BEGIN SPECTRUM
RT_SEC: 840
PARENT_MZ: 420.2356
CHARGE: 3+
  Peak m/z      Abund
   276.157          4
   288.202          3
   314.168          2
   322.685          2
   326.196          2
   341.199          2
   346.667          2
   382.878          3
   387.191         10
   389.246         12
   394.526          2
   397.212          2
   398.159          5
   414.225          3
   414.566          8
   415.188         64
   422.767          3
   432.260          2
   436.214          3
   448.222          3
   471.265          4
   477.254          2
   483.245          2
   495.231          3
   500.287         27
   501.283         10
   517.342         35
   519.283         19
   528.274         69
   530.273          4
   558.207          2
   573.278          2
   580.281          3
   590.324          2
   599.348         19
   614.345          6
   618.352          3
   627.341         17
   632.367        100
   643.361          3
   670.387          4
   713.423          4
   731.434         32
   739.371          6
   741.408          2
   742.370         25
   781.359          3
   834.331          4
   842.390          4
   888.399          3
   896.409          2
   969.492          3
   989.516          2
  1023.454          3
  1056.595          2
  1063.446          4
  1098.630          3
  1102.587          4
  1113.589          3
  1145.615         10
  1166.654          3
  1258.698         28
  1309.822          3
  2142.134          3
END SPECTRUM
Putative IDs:
* REEIVDKTRL, probability 99%
Mods: none; Mass error: -15.2 ppm; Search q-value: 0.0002; Neutral mass: 1257.685 Da; Stretches of unproven order: R9-L10
Assignments: y2 at 288.202, y3 at 389.246, y4 at 517.342, y5 at 632.367, y6 at 731.434, y7 2+ at 422.767, y9 at 1102.587, b3 at 415.188, b4 at 528.274, b5 at 627.341, b5 2+ at 314.168, b6 at 742.370, y5-H2O at 614.345, y6-H2O at 713.423, b3-NH3 at 398.159, b8-H2O 2+ at 477.254, a3 at 387.191, a5 at 599.348, prec-H2O 3+ at 414.225, prec-NH3 3+ at 414.566, prec at 1258.698

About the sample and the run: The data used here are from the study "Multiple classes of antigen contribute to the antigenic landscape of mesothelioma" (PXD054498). Sample origin: Homo sapiens. Conditions of this sample: material: pleural effusion cells; clinical group: epithelioid malignant pleural mesothelioma; extract: HLA class I peptides (W6/32 immunoprecipitation). Was there a digestion step? No, the peptides were measured without protease treatment. The instrument used was Bruker Daltonics timsTOF series.